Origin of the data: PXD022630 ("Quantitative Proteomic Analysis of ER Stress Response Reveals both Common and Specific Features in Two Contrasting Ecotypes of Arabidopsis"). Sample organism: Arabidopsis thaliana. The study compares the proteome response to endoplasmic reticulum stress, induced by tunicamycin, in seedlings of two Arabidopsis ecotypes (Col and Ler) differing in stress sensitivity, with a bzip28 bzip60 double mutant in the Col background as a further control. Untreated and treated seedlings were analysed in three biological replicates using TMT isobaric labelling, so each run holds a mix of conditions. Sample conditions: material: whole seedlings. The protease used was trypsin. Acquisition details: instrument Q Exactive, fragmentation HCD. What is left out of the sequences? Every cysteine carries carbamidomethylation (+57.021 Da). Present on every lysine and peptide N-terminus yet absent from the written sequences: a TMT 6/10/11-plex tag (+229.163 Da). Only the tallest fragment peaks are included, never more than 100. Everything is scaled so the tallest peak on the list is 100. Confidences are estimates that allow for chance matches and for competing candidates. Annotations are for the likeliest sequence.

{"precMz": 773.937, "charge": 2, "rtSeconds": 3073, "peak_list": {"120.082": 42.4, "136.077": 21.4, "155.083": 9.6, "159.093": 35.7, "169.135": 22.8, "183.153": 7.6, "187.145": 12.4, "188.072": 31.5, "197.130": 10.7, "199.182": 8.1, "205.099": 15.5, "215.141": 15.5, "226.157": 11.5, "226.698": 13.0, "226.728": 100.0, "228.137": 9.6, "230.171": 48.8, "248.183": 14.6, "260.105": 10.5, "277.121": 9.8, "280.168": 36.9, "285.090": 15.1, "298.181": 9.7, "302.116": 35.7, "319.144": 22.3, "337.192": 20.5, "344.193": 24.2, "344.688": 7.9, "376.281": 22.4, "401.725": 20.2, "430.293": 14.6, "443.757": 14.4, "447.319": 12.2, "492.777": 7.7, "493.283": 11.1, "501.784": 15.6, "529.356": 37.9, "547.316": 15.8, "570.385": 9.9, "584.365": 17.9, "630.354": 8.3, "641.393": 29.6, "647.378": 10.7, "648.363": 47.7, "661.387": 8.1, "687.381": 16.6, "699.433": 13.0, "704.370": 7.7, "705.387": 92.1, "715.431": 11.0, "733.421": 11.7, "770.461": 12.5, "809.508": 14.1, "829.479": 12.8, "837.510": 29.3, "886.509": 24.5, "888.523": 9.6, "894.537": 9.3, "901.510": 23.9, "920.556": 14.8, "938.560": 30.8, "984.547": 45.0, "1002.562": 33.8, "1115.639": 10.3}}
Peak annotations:
159.093	W immonium
205.099	y1
230.171	tag ion
280.168	internal PVT-H2O
298.181	internal PVT
302.116	y2-NH3
319.144	y2
547.316	b3
584.365	b4-CH4SO
630.354	b4-H2O
641.393	b5-CH4SO
648.363	b4
687.381	b5-H2O
705.387	b5
837.510	b7-CH4SO
901.510	b7
938.560	b8-CH4SO
984.547	b8-H2O
1002.562	b8
1115.639	b9
Candidates:
1. GM(+15.99)LTGPVTILNW	99%
Mods: oxidation on M2 | Chemical formula: C68[13C]4H116N15[15N]O19S | Monoisotopic mass: 1545.8428 Da | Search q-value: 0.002 | Order not shown by the fragments: G1-L3, P6-V7